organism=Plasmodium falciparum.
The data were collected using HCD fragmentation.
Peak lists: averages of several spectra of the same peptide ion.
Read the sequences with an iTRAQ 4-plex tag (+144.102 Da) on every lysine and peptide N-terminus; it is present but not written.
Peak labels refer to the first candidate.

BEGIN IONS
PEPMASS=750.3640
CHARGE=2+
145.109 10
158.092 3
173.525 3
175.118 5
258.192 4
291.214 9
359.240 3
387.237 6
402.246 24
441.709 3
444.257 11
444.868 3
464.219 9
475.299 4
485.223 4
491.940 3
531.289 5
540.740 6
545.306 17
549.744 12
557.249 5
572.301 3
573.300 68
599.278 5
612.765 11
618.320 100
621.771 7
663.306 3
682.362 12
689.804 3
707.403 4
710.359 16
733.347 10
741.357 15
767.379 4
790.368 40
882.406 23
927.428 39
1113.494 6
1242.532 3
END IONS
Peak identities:
- cleaved tag, 145.11
- y1-NH3, 158.09
- y1, 175.12
- b1, 258.19
- a2, 359.24
- b2, 387.24
- y3, 402.25
- b7(2+), 441.71
- b3, 444.26
- y8(2+), 464.22
- b8(2+), 485.22
- y4, 531.29
- b9-H2O(2+), 540.74
- a4, 545.31
- b9(2+), 549.74
- y10(2+), 557.25
- b4, 573.30
- b10(2+), 599.28
- y11-H2O(2+), 612.77
- y5, 618.32
- y11(2+), 621.77
- b11(2+), 663.31
- a5, 682.36
- b5, 710.36
- y6, 733.35
- parent-H2O(2+), 741.36
- b6, 767.38
- y7, 790.37
- b7, 882.41
- y8, 927.43
- y10, 1113.49
- y11, 1242.53
First choice: IEGEHGDSEVQR [firm, 99%]
Chemical formula: C58[13C]3H98N19[15N]O24
Intensity explained: 94%
Cleavages seen: 11 of 11